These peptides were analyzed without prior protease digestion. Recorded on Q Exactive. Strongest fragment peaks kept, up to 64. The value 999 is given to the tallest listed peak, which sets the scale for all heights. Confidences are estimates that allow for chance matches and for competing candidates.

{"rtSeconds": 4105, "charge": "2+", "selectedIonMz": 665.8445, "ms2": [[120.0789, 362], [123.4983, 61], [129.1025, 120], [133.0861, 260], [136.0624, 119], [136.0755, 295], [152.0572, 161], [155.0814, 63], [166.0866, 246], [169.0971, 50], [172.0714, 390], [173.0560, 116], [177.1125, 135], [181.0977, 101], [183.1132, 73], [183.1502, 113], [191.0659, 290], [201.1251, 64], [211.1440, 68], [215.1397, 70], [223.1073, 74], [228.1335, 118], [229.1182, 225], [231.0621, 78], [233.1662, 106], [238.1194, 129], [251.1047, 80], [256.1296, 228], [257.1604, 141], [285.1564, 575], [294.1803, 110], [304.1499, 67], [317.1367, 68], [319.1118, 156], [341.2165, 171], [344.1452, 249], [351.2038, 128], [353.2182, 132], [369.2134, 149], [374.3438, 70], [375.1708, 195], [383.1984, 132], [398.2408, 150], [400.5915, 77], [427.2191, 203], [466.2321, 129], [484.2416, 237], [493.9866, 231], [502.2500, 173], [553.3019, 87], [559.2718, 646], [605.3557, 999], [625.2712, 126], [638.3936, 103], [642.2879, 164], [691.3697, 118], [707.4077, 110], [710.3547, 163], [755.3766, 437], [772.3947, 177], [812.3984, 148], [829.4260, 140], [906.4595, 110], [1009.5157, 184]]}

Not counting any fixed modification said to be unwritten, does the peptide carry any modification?
Yes, the following: oxidation on M5.

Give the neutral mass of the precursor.
Applying (m/z − 1.00728) × 2 yields 1329.674 Da.

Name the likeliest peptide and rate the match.
  GNLLM(+15.99)NIGPTLDG - secure

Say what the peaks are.
| m/z | ion |
|---|---|
| 172.0714 | b2 |
| 173.0560 | y2-H2O |
| 191.0659 | y2 |
| 238.1194 | int(GPT-H2O) |
| 256.1296 | int(GPT) |
| 257.1604 | a3 |
| 285.1564 | b3 |
| 304.1499 | y3 |
| 341.2165 | int(NLL) |
| 369.2134 | int(IGPT) |
| 375.1708 | int(LM(+15.99)N) |
| 398.2408 | b4 |
| 427.2191 | int(PTLD) |
| 484.2416 | y5-H2O |
| 502.2500 | y5 |
| 559.2718 | y6 |
| 642.2879 | b6-NH3 |
| 755.3766 | b7-NH3 |
| 772.3947 | b7 |
| 812.3984 | b8-NH3 |
| 829.4260 | b8 |
| 1009.5157 | b10-H2O |

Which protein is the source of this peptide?
Plasma alpha-L-fucosidase (FUCA2, Q9BTY2), residues 331 to 343.

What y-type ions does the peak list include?
y2, y3, y5 and y6.